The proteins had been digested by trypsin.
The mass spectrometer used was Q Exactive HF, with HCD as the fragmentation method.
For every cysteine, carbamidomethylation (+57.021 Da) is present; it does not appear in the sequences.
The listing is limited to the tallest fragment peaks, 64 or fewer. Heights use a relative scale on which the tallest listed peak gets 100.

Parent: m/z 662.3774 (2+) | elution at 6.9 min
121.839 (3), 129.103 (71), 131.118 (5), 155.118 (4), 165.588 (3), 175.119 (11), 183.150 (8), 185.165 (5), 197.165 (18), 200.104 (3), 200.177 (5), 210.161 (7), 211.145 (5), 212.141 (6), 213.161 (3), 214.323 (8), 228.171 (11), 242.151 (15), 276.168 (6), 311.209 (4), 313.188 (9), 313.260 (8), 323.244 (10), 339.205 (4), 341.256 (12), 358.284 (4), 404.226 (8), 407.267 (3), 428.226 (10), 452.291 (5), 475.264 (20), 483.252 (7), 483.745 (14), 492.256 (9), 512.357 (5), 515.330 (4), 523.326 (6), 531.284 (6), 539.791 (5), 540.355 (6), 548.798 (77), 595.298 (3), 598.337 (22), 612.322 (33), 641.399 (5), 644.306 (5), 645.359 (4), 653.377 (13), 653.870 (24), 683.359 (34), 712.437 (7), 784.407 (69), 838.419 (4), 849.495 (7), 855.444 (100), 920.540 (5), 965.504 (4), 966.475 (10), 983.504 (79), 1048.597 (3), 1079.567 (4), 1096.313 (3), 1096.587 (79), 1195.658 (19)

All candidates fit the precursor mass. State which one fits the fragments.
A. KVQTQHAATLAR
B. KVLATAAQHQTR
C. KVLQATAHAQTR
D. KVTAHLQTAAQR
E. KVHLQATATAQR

Answer: C
Compare the matched b and y ions: 8 for A, 13 for B, 23 for C, 6 for D and 9 for E.

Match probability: 99%
Ion assignments:
175.119: y1+
276.168: y2+
404.226: y3+
475.264: y4+
612.322: y5+
683.359: y6+
784.407: y7+
855.444: y8+
428.226: y8++
983.504: y9+
492.256: y9++
1096.587: y10+
548.798: y10++
1195.658: y11+
598.337: y11++
228.171: b2+
341.256: b3+
540.355: b5+
641.399: b6+
712.437: b7+
849.495: b8+
920.540: b9+
1048.597: b10+
595.298: y5-NH3+
838.419: y8-NH3+
966.475: y9-NH3+
483.252: y9-H2O++
483.745: y9-NH3++
1079.567: y10-NH3+
539.791: y10-H2O++
210.161: b2-H2O+
211.145: b2-NH3+
323.244: b3-H2O+
452.291: b4-NH3+
523.326: b5-NH3+
200.177: a2+
313.260: a3+
512.357: a5+
653.377: p-H2O++
653.870: p-NH3++
185.165: int(VL-CO)
200.104: int(QA)
213.161: int(VL)
242.151: int(LQ)
313.188: int(LQA)